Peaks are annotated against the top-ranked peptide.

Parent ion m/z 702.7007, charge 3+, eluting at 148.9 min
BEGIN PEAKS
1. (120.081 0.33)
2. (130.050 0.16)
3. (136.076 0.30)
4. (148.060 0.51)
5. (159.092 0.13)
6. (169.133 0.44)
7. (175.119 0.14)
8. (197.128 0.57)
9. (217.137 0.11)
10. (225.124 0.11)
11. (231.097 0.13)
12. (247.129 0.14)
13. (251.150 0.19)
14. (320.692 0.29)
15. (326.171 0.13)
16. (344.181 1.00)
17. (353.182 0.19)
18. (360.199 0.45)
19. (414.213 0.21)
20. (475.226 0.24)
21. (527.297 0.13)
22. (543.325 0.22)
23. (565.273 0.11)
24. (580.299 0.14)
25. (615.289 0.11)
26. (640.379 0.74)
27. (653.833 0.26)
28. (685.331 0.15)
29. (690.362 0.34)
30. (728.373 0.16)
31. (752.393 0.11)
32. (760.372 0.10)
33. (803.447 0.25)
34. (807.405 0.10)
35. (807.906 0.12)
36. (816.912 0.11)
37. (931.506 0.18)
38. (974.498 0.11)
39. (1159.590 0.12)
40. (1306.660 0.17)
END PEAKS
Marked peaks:
y1 148.060
y2 247.129
y3 344.181
b2 251.150
b3 414.213
b4 527.297
b5 690.362
b6 803.447
b7 931.506
b9 1159.590
b9++ 580.299
b10 1306.660
b10++ 653.833
y1-H2O 130.050
y3-H2O 326.171
b12-NH3++ 752.393
b13-NH3++ 816.912
int(PV-CO) 169.133
int(PV) 197.128
int(TE) 231.097
imm(F) 120.081
imm(Y) 136.076
Top candidate: IHYLYLQNNFITELPVE (99%)
Calculated mass: 2105.0833 Da
Error: -1.5 ppm
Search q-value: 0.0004
Protein match: Prolargin (PRELP, P51888)
Taxon: Homo sapiens
Cleavage: one end was not made by the enzyme
Order not fixed by the main ion series: I1-H2, I11-L14

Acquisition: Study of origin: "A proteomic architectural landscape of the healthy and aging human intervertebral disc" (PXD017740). The sample under study is from Homo sapiens. Spatial proteomics of human lumbar intervertebral discs from a young and an aged cadaver, sampling 11 locations (outer and inner annulus fibrosus, nucleus pulposus and transition zone) across three disc levels to build a reference proteome and describe age-related changes. Sample details: material: intervertebral disc; extract: 4M guanidine hydrochloride extract, tryptic peptides; fraction: high pH reversed-phase fraction 2. Enzyme: trypsin. Mass spectrometer Orbitrap Fusion Lumos, fragmentation HCD.